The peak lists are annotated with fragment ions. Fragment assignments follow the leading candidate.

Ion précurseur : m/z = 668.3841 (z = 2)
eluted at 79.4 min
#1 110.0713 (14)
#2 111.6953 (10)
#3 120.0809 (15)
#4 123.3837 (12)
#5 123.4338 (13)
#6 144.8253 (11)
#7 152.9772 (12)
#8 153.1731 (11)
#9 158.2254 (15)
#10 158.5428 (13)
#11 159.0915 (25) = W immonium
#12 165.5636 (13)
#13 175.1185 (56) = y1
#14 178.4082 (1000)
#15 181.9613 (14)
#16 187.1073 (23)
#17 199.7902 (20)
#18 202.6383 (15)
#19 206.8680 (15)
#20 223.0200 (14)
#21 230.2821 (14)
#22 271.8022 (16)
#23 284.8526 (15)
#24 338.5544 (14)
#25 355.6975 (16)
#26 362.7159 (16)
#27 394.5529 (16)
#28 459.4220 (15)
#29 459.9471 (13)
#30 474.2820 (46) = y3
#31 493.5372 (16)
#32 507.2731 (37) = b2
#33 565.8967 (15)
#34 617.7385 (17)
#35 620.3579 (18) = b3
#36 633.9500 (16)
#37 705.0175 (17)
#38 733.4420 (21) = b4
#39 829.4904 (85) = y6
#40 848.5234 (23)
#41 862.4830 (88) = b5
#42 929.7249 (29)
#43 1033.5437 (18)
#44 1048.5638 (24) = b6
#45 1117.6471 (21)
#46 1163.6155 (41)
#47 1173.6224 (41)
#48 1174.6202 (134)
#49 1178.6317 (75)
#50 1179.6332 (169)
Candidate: (tmtpro)-SDLLEWIR (99%)
Calculated mass: 1334.7519 Da; Mass error: +1.3 ppm; Matched intensity: 17%; Cleavages seen: 6 of 7; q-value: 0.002; Neutral mass: 1334.754 Da; Specificity: one end was not made by the enzyme

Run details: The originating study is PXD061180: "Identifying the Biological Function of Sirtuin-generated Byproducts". Taxon: Homo sapiens. Protease: trypsin. Run on Orbitrap Fusion Lumos, fragmented with HCD.